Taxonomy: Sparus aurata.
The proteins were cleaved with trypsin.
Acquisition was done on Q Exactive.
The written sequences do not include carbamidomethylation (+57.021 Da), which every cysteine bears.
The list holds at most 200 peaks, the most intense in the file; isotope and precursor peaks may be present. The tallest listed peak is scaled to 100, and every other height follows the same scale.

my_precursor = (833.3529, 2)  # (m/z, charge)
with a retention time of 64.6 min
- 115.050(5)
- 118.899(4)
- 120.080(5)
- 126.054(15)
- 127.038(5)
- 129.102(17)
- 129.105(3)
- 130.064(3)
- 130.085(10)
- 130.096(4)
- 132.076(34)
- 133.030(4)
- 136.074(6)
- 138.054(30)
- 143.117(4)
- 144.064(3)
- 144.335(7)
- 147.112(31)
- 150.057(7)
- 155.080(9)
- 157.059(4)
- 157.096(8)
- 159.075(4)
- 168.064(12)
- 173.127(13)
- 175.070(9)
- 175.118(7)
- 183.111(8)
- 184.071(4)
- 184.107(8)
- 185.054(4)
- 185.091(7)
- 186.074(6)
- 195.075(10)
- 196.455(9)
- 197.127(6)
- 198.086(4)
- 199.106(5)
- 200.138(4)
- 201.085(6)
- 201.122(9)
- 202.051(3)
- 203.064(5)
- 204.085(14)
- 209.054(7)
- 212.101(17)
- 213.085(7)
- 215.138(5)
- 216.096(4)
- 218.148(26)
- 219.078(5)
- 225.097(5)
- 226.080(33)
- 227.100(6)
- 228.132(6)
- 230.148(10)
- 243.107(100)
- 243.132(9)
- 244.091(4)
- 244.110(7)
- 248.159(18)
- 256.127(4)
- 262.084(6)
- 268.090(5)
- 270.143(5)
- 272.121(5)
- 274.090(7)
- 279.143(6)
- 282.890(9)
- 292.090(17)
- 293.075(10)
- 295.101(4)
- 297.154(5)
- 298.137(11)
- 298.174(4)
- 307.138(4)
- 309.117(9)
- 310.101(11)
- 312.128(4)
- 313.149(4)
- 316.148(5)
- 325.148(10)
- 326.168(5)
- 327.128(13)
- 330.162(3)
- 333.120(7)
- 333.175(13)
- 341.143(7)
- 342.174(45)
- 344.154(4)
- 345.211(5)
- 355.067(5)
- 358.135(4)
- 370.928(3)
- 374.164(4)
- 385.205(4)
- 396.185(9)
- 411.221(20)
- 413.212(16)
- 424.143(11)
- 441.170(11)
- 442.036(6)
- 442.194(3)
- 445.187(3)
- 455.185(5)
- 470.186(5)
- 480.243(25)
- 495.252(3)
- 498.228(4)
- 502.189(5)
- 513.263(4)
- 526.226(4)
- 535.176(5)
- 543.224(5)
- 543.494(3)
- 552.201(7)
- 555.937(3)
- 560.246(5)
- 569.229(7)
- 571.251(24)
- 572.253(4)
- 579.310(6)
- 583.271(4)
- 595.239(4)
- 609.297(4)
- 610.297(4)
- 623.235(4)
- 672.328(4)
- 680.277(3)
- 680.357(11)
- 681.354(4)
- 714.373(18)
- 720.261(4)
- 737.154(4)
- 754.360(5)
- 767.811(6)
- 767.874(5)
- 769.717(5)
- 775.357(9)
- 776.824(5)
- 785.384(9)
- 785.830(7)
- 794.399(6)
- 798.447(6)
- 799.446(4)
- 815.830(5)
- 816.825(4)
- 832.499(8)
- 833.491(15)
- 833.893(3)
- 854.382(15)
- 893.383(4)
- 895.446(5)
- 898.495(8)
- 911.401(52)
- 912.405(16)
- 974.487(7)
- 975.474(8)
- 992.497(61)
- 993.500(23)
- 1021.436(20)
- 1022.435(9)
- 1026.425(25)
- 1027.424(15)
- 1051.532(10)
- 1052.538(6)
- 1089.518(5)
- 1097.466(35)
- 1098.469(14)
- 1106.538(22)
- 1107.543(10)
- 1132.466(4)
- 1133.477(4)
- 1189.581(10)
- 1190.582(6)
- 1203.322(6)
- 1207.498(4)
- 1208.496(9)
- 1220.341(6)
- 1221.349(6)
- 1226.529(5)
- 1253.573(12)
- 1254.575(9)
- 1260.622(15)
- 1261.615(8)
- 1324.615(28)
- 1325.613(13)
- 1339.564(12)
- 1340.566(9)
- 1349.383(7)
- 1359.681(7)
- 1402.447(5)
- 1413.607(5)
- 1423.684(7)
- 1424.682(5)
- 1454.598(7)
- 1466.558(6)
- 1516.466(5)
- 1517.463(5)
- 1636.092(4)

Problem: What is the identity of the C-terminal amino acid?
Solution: It is lysine (K).

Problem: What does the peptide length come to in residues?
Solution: 14 residues.

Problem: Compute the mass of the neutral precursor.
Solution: With 1.00728 as the proton mass, (m/z − 1.00728) × 2 = 1664.691 Da.

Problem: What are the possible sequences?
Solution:
1. NPDNQADGPWCYTK	near certain, 99%

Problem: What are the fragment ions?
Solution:
- y1-H2O, 129.102
- y1-NH3, 130.085
- imm Y, 136.074
- y1, 147.112
- a2, 184.107
- b2-NH3, 195.075
- b2, 212.101
- y2-H2O, 230.148
- int. ADG, 244.091
- y2, 248.159
- b3-H2O, 309.117
- b3-NH3, 310.101
- b3, 327.128
- int. ADGP, 341.143
- int. DNQ, 358.135
- y3, 411.221
- b4-NH3, 424.143
- b4, 441.170
- int. PDNQ, 455.185
- int. PDNQA, 526.226
- b5-NH3, 552.201
- b5, 569.229
- y4, 571.251
- y4 isotope, 572.253
- b6-NH3, 623.235
- y13-NH3++, 767.811
- y6, 854.382
- y7-H2O, 893.383
- y7, 911.401
- y7 isotope, 912.405
- y8, 1026.425
- y8 isotope, 1027.424
- y9, 1097.466
- y9 isotope, 1098.469
- y10-NH3, 1208.496
- y11, 1339.564
- y11 isotope, 1340.566
- y12, 1454.598